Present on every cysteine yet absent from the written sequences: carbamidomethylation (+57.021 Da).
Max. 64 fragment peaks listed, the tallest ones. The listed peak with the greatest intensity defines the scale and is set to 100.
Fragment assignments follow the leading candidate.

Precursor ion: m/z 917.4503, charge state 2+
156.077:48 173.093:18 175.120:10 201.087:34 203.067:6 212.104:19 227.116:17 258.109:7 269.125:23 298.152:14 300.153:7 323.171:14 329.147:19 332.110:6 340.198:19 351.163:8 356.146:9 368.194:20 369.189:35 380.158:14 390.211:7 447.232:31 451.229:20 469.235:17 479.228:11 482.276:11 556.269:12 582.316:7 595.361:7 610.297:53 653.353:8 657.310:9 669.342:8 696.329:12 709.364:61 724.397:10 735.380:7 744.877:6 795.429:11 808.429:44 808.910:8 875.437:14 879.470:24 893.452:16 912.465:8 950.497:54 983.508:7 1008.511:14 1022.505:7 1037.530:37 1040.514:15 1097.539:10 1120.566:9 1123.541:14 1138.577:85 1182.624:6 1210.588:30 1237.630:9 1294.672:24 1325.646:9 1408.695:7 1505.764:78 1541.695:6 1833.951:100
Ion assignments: 175.120 = y1+, 1123.541 = y11+, 469.235 = y9-H2O++, 696.329 = b13-H2O++
Interpretation: VEYYRAPGGAFTPYSR (prob. 60%)

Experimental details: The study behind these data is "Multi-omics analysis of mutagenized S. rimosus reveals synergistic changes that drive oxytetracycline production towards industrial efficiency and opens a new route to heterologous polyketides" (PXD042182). Source organism: Streptomyces rimosus subsp. rimosus. Recorded for this sample: material: cells. enzyme=trypsin. MS used: Q Exactive HF. Fragments with a clear isotope pattern were recalculated as singly charged ions.